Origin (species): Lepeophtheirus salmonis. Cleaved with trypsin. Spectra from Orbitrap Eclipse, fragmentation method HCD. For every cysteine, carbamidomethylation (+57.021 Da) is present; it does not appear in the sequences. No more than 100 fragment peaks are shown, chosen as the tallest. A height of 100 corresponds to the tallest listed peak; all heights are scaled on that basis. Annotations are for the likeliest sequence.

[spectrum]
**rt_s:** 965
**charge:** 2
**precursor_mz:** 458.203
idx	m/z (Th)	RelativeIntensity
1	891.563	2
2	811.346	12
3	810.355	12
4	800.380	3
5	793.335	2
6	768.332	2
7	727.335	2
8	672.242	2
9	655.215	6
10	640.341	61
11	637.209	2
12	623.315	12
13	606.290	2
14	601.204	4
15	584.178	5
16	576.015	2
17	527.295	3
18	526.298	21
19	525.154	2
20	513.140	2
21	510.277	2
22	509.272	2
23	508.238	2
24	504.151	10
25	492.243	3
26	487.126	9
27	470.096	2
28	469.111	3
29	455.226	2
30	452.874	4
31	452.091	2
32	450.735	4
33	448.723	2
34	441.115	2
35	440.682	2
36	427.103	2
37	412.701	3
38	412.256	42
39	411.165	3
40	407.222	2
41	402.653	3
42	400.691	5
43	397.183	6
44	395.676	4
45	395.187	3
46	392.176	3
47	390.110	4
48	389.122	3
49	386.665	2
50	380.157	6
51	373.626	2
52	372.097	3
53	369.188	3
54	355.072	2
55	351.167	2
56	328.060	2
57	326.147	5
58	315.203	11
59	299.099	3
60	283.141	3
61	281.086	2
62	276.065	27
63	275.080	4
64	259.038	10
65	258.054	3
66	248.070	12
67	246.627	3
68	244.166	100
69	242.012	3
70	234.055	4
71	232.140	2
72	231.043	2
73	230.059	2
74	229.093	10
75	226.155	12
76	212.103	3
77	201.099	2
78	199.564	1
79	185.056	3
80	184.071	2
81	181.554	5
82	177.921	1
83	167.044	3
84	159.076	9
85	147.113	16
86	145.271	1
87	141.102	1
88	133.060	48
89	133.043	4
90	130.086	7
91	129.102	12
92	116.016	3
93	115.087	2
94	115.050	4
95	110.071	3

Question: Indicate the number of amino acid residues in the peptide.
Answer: 8 residues in total.

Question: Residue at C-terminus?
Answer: The residue is lysine (K).

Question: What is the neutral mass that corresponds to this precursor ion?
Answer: From (m/z − 1.00728) × 2 we get 914.391 Da.

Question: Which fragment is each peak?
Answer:
m/z 147.113: y1
m/z 244.166: y2
m/z 315.203: y3
m/z 412.256: y4
m/z 526.298: y5
m/z 640.341: y6
m/z 800.380: y7
m/z 400.691: y7^2
m/z 276.065: b2
m/z 390.110: b3
m/z 504.151: b4
m/z 601.204: b5
m/z 672.242: b6
m/z 129.102: y1-18
m/z 130.086: y1-17
m/z 226.155: y2-18
m/z 509.272: y5-17
m/z 623.315: y6-17
m/z 392.176: y7-17^2
m/z 258.054: b2-18
m/z 372.097: b3-18
m/z 487.126: b4-17
m/z 584.178: b5-17
m/z 655.215: b6-17
m/z 248.070: a2
m/z 201.099: int. NN-28
m/z 212.103: int. NP
m/z 229.093: int. NN
m/z 275.080: int. CN
m/z 283.141: int. NPA
m/z 326.147: int. NNP
m/z 389.122: int. CNN
m/z 397.183: int. NNPA
m/z 133.043: Imm-C(cam)

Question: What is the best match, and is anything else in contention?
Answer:
1. DCNNPAPK (99%)

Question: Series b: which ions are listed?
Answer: b2, b3, b4, b5 and b6.

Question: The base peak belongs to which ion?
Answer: Ion y2 is the peak at m/z 244.166: the last 2 residues (PK), charge 1+.